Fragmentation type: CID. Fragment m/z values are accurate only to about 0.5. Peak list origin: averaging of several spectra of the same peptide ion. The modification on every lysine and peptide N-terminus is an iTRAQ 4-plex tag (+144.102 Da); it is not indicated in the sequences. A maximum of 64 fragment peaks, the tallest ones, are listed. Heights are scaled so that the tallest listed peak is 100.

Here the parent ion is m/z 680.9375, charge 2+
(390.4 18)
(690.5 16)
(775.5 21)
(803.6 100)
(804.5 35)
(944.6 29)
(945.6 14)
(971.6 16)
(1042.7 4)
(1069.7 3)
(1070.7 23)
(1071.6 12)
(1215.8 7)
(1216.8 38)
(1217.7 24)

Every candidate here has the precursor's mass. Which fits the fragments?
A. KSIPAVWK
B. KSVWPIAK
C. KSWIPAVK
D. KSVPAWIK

It's C: KSWIPAVK. How many b and y ions does each candidate match? 2 for A, 2 for B, 6 for C and 2 for D.

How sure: high, 99%
Ion assignments: 803.6 = b4; 804.5 = b4 iso1; 944.6 = y7; 1070.7 = b7; 775.5 = a4; 390.4 = y2; 690.5 = b3; 971.6 = b6; 945.6 = y7 iso1; 1071.6 = b7 iso1; 1042.7 = a7